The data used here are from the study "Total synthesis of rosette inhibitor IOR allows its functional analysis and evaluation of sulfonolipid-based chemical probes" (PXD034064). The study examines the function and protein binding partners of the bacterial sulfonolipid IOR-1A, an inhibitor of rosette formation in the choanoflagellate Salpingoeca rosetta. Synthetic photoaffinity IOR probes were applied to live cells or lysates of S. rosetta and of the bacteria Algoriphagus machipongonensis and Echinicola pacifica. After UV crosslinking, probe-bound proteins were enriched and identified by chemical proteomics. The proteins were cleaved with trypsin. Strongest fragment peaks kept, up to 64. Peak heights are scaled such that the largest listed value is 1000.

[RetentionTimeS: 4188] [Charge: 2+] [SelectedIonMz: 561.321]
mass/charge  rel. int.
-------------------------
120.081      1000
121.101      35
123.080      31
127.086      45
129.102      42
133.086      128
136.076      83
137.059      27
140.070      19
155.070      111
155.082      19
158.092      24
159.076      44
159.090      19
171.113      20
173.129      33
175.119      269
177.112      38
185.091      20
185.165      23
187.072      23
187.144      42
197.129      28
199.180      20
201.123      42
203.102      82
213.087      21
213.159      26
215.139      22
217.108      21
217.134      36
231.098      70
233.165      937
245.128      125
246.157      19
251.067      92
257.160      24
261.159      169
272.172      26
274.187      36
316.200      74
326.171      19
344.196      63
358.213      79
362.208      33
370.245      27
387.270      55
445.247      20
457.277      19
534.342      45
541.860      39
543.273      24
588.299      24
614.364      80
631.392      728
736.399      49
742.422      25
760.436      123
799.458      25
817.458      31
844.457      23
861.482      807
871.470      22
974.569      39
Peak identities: {"y1 +R": 175.119, "y2 +V": 274.187, "y3 +L": 387.270, "y4 +F": 534.342, "y5 +P": 631.392, "y5²⁺": 316.200, "y6 +E": 760.436, "y7 +T": 861.482, "y8 +I": 974.569, "b2 +FI": 261.159, "b3 +T": 362.208, "b5 +EP": 588.299, "y1-NH3": 158.092, "y2-NH3": 257.160, "y3-NH3": 370.245, "y5-NH3": 614.364, "y6-H2O": 742.422, "y7-NH3": 844.457, "b3-H2O": 344.196, "a2": 233.165, "internal LV-CO": 185.165, "internal IT-CO": 187.144, "internal IT-H2O": 197.129, "internal TE-CO": 203.102, "internal TE-H2O": 213.087, "internal LV": 213.159, "internal IT": 215.139, "internal PF-CO": 217.134, "internal TE": 231.098, "internal PF": 245.128, "internal PFL": 358.213, "immonium F": 120.081}
Shortlist: {"FITEPFLVR": "high"}
Calculated mass: 1120.6281 Da
Intensity explained: 81%
Cleavages seen: 8 of 8
Source protein: Dedicator of cytokinesis protein 3 (PTSG_10124, F2UQD3)
Location: 210-218
Organism: Salpingoeca rosetta
Observed mass: 1120.627 Da
Residues the ladder does not order: none